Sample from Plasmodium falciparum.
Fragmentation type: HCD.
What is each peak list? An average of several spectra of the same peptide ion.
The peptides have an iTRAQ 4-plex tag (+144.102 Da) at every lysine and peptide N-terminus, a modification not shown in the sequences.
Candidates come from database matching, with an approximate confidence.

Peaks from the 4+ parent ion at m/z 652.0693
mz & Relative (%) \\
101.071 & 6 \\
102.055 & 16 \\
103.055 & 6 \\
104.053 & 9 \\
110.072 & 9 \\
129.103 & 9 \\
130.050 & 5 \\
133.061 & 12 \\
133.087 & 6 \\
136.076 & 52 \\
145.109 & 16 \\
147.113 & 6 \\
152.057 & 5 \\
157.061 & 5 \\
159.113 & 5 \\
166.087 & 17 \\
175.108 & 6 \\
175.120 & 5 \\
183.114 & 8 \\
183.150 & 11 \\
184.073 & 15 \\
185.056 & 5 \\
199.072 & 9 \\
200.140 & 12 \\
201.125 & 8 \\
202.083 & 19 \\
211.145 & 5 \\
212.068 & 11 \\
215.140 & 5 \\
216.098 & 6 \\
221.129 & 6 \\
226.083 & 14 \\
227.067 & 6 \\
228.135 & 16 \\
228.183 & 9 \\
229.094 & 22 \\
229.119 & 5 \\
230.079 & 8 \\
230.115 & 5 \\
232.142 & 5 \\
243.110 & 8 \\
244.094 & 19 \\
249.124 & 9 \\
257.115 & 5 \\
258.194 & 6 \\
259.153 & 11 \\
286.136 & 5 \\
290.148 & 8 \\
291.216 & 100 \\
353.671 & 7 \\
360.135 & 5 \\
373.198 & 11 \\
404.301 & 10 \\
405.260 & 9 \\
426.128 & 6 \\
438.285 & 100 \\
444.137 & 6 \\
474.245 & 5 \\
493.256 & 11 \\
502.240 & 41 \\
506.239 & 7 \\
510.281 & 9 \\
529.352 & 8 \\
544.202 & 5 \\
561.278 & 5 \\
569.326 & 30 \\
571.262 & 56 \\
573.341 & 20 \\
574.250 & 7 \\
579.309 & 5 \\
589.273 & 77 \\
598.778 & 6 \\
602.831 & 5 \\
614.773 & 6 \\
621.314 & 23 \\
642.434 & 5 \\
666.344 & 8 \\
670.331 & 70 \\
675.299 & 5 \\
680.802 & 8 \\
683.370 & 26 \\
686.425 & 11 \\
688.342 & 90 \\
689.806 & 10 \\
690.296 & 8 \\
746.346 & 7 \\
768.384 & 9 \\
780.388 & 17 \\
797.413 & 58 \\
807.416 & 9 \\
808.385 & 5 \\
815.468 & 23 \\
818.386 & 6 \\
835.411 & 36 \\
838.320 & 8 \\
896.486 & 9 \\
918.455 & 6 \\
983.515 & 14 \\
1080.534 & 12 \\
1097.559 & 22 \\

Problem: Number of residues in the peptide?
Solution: It contains 21 residues.

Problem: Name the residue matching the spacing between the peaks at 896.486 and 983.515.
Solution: Here the gap is 87.029, a match for serine (S) with its residue mass of 87.032.

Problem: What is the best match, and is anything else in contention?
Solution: NNESVFTNGSSNINSVNNMFK [very high]

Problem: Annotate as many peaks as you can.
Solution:
m/z 438.285: y2
m/z 291.216: y1
m/z 688.342: b5
m/z 589.273: b4
m/z 670.331: b5-H2O
m/z 797.413: y5
m/z 571.262: b4-H2O
m/z 502.240: b3
m/z 835.411: b6
m/z 569.326: y3
m/z 683.370: y4
m/z 229.094: int NN
m/z 1097.559: y8
m/z 244.094: int NE
m/z 202.083: int SN
m/z 780.388: y5-NH3
m/z 145.109: tag ion
m/z 228.135: int NI
m/z 102.055: Imm-E
m/z 184.073: int SN-H2O
m/z 226.083: int NE-H2O
m/z 983.515: y7
m/z 200.140: int NI-CO
m/z 1080.534: y8-NH3
m/z 373.198: b2
m/z 259.153: b1
m/z 249.124: int FT
m/z 104.053: Imm-M
m/z 807.416: a6
m/z 896.486: y6
m/z 666.344: y4-NH3
m/z 918.455: b7-H2O
m/z 221.129: int FT-CO
m/z 818.386: b6-NH3
m/z 216.098: int TN
m/z 561.278: a4
m/z 474.245: a3
m/z 360.135: int NNM

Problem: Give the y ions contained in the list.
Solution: y1, y2, y3, y4, y5, y6, y7 and y8.

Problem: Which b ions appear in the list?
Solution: b1, b2, b3, b4, b5 and b6.

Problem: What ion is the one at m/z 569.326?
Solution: m/z 569.326 is labelled y3, which refers to the last 3 residues (MFK), charge 1+.